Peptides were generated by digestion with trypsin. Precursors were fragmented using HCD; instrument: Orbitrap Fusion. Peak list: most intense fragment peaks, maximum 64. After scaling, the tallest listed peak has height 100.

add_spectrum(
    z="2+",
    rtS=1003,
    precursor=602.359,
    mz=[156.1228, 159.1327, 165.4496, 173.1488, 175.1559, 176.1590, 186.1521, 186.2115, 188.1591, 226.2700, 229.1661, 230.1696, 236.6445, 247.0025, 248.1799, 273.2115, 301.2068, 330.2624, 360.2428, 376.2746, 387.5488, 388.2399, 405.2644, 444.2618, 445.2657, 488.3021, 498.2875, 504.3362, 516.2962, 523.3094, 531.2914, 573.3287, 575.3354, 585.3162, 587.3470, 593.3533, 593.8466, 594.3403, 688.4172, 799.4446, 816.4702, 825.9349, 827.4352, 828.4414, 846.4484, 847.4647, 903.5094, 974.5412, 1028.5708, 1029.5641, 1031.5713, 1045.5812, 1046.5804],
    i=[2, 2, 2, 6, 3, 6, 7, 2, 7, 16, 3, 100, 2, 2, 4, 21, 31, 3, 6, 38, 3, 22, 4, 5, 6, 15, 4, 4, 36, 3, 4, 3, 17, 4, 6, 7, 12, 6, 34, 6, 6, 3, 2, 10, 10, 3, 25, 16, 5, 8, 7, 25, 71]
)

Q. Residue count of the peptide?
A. A total of 7 residues.

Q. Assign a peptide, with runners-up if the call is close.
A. (tmt)-ASQSPQK(tmt) [0.98]

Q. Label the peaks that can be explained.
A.
mz,ion
230.17,whole tag
273.21,a1
301.21,b1
360.24,a2
376.27,y1
388.24,b2
488.30,a3
498.29,b3-H2O
504.34,y2
516.30,b3
585.32,b4-H2O
593.35,precursor-H2O(2+)
593.85,precursor-NH3(2+)
688.42,y4
799.44,y5-NH3
816.47,y5
828.44,b6
903.51,y6